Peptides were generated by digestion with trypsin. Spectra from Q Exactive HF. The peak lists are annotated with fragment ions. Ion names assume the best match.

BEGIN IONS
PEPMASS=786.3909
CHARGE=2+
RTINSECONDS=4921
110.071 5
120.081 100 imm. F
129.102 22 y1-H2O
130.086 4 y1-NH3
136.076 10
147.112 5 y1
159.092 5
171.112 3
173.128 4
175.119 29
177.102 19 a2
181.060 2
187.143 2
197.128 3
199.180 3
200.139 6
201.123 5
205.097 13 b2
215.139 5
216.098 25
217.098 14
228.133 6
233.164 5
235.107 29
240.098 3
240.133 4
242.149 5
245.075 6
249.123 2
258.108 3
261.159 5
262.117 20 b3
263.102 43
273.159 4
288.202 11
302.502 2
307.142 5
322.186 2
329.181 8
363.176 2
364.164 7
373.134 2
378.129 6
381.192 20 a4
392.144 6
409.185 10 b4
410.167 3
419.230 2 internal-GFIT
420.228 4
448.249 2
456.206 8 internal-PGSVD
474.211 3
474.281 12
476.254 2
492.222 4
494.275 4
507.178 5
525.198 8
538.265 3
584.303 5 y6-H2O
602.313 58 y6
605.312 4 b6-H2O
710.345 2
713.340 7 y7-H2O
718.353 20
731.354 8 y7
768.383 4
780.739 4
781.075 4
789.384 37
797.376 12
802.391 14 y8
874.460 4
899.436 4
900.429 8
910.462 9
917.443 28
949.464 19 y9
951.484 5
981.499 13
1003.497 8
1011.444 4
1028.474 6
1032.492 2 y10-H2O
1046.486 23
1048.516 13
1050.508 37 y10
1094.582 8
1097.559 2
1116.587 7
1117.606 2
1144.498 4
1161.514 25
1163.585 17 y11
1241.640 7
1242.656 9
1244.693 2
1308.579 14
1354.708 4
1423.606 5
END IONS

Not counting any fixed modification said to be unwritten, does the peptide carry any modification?
No, none to report.

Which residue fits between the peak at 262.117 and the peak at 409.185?
The gap equals 147.068 and corresponds to phenylalanine (F), which has a residue mass of 147.068.

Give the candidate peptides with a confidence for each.
GFGFITFAEPGSVDK [99%]
Likely also present: FDFDEQADEWLR (2+), giving y1 at 175.119, b2 at 263.102, y2 at 288.202, b3 at 410.167, y3 at 474.281, b4 at 525.198, y5 at 718.353, y6 at 789.384, y7 at 917.443, y8 at 1046.486, y9 at 1161.514, y10 at 1308.579, y11 at 1423.606